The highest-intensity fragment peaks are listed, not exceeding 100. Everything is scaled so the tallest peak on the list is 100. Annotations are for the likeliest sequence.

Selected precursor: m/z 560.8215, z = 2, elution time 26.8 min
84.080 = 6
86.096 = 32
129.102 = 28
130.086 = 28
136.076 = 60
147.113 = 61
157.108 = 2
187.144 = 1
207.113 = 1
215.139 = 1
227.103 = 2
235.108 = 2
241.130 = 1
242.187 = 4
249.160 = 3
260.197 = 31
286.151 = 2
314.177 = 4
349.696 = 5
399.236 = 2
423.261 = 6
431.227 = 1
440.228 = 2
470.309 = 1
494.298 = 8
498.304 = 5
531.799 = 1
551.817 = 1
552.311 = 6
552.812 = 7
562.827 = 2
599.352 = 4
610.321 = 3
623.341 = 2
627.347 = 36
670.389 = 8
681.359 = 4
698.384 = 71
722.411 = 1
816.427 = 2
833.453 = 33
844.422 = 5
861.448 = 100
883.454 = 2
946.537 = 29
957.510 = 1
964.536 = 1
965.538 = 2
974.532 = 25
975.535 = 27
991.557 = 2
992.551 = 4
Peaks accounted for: y1 at 147.113; y2 at 260.197; y3 at 423.261; y4 at 494.298; y5 at 623.341; y6 at 722.411; y8 at 964.536; b2 at 286.151; b3 at 399.236; b4 at 498.304; b5 at 627.347; b5²⁺ at 314.177; b6 at 698.384; b6²⁺ at 349.696; b7 at 861.448; b7²⁺ at 431.227; b8 at 974.532; y1-H2O at 129.102; y1-NH3 at 130.086; y2-H2O at 242.187; b5-NH3 at 610.321; b6-NH3 at 681.359; b7-NH3 at 844.422; b8-NH3 at 957.510; a4 at 470.309; a5 at 599.352; a6 at 670.389; a7 at 833.453; a8 at 946.537; precursor-H2O²⁺ at 551.817; precursor-NH3²⁺ at 552.311; int AY-CO at 207.113; int AY at 235.108; immonium K-NH3 at 84.080; immonium L/I at 86.096; immonium Y at 136.076; precursor-NH3²⁺+i at 552.812; b8+i at 975.535
Rank 1: REIVEAYIK
Conf.: near certain
Modified residues: none; Chemical formula: C51H85N13O15; Monoisotopic mass: 1119.6288 Da; Explained intensity: 96%; Backbone bonds with an ion: 8 of 8; Source protein: Ribonuclease Y (rny, A0A2M8TSH2); Taxon: Prevotella intermedia; Order not fixed by the main ion series: none

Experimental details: Species of origin: Prevotella intermedia ATCC 25611 = DSM 20706. The sample: strain: ATCC 25611. Enzyme used for proteolysis: trypsin. MS used: Orbitrap Fusion Lumos.